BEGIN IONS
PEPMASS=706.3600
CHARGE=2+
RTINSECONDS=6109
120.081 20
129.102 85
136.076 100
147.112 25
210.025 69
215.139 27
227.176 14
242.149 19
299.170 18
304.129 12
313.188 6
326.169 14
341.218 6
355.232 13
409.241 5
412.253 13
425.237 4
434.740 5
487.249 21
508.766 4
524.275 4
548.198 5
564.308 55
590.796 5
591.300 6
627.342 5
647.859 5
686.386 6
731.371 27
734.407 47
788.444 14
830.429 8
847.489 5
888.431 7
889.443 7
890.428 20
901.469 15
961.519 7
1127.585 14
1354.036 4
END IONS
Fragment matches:
147.112: y1 +K
409.241: y3 +VY
524.275: y4 +D
734.407: y6 +PL
847.489: y7 +L
961.519: y8 +N
888.431: b8
129.102: y1-H2O
304.129: b3-H2O
548.198: b5-NH3
326.169: internal PLD
425.237: internal PLDV
136.076: Imm-Y
889.443: b8 isotope
Candidate sequences:
#1 ASYENLPLDVYK - 99%
Chemical formula: C65H98N14O21
Monoisotopic mass: 1410.7031 Da
Precursor mass error: +1.7 ppm
Matched intensity: 44%
Cleavages seen: 6 of 11
Protein: Intracellular phospholipase A1 (ipla-1, G5EEM9)
Residues: 642-653
Neutral mass: 1410.705 Da
Order not fixed by the main ion series: A1-E4, P7-L8, V10-Y11

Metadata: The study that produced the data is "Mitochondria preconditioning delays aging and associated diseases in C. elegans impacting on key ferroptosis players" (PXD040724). The material is from Caenorhabditis elegans. Sample conditions: material: whole worms; extract: tryptic digest of worm lysate. Peptides were produced with trypsin as the protease. Measured on Q Exactive.